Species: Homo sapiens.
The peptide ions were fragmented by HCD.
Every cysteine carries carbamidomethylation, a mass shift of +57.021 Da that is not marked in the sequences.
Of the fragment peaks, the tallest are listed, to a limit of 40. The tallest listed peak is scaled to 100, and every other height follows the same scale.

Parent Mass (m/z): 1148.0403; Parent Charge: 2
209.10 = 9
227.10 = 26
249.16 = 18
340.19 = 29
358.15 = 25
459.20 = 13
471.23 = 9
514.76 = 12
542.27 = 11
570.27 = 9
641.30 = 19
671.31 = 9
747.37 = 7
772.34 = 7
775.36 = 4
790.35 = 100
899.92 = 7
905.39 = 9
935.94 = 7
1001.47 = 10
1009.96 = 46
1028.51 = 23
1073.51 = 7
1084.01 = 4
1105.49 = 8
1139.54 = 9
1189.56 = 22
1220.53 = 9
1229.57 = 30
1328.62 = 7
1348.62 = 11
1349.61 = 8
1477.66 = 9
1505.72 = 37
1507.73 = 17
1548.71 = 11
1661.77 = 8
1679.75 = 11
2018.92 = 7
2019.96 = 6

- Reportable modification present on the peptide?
  No, there is none to report.

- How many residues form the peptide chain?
  It contains 20 residues.

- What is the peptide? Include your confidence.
  YLPELMAEKDSLDPSFTHAM (99%)

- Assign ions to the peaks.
  358.15: y3, 459.20: y4, 790.35: y7, 905.39: y8, 1105.49: y10, 1220.53: y11, 1348.62: y12, 1477.66: y13, 1548.71: y14, 1679.75: y15, 2018.92: y18, 1009.96: y18 2+, 747.37: b6, 1505.72: b13, 1073.51: b19 2+, 772.34: y7-H2O, 249.16: a2, 1139.54: p-NH3 2+, 209.10: int. HA, 227.10: int. PE, 340.19: int. LPE, 471.23: int. PELM, 542.27: int. PELMA, 570.27: int. PSFTH, 641.30: int. PSFTHA, 671.31: int. PELMAE

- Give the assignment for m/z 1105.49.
  mz=1105.49; ion=y10; description=the last 10 residues (SLDPSFTHAM), charge 1+

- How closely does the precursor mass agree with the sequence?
  The theoretical value, m/z 1148.0372, yields a relative error of +2.7 ppm.

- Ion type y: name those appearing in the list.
  y3, y4, y7, y8, y10, y11, y12, y13, y14, y15 and y18.